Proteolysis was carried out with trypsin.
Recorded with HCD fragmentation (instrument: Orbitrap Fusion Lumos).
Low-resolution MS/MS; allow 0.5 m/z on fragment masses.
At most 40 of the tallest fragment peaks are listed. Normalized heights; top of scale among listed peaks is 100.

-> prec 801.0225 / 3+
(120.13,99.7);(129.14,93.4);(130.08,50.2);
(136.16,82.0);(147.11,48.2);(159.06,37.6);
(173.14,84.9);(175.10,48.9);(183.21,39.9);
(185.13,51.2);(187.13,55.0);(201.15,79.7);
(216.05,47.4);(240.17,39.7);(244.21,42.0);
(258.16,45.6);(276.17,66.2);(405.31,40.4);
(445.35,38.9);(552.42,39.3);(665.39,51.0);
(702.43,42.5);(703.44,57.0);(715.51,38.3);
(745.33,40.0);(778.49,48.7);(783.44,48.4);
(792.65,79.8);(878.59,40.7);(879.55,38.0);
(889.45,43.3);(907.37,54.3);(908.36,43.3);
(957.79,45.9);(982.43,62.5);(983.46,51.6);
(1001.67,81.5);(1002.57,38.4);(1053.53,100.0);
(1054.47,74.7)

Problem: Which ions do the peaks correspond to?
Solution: 276.17: y2, 405.31: y3, 552.42: y4, 665.39: y5, 982.43: y8, 1053.53: y9, 201.15: b2, 907.37: b8, 173.14: a2, 120.13: immonium F, 1054.47: y9 isotope

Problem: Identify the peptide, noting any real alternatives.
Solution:
1) SIEDEM(ox)GEISQIADSDLFEKE	99%

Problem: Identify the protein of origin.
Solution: Tropomyosin (A0A913XTS2), residues 227 to 247.

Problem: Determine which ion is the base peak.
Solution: The peak at m/z 1053.53 is assigned to y9, which represents the last 9 residues (ADSDLFEKE), charge 1+.

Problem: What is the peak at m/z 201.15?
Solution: m/z 201.15 corresponds to b2, i.e. the first 2 residues (SI), charge 1+.

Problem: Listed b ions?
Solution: b2 and b8.